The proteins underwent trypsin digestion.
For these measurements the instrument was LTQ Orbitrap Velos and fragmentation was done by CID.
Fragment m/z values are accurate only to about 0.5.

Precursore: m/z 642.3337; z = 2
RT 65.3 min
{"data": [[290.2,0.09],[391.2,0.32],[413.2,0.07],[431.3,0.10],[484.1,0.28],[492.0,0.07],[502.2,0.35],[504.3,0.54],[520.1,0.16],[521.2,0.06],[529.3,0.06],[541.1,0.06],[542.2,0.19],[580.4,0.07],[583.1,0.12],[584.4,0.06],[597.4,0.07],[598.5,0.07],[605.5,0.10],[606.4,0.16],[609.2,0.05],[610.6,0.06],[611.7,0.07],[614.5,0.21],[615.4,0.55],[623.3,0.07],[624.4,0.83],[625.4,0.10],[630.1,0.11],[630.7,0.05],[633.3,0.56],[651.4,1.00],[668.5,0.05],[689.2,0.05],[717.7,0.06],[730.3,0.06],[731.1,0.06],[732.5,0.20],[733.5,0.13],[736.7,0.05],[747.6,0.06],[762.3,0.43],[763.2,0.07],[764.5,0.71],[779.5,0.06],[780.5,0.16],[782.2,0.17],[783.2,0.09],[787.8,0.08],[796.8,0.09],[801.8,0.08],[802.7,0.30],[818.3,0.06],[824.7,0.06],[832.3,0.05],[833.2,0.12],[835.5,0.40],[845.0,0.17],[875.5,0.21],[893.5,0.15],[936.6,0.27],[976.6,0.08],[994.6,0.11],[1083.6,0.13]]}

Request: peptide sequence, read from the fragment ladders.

A precursor at m/z 642.3337 with charge 2+ means a neutral mass of 1282.653 Da.

Start at 19.018 (water plus a proton) and follow the y series from the C-terminus:
y2 290.2: +271.2 = a gap (could be D + R, in either order)
y3 391.2: +101.0 = T
y4 504.3: +113.1 = L/I
y5 651.4: +147.1 = F
y6 764.5: +113.1 = L/I
y7 835.5: +71.0 = A
y8 936.6: +101.1 = T
y9 1083.6: +147.0 = F
Gap between the last y ion and the whole peptide (MH+): 200.1 = a gap (could be A + E, or C + P, or L/I + S, or T + V, in either order)

b series read N-terminus first; origin at a proton (1.007):
b(n) 780.5: +779.5 = an unassigned stretch
b(n) 893.5: +113.0 = L/I
b(n) 994.6: +101.1 = T
Spacing between the final b ion and MH+ minus water: 271.0 = a gap (could be D + R, in either order)

From these steps alone: [200.1 Da]FTALFLT[271.2 Da]. L = Leu or Ile.

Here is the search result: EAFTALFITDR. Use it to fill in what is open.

200.1: EA, 200.080 by calculation
271.2: DR, 271.128 by calculation
Its calculated mass is 1282.656 Da, and the precursor gives 1282.653.

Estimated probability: 0.99
Annotated peaks: 290.2: y2 +DR, 391.2: y3 +T, 504.3: y4 +I, 651.4: y5 +F, 764.5: y6 +L, 835.5: y7 +A, 936.6: y8 +T, 1083.6: y9 +F, 780.5: b7, 893.5: b8 +I, 994.6: b9 +T, 431.3: b4-H2O, 502.2: b5-H2O, 615.4: b6-H2O, 762.3: b7-H2O, 875.5: b8-H2O, 976.6: b9-H2O, 763.2: b7-H2O 13C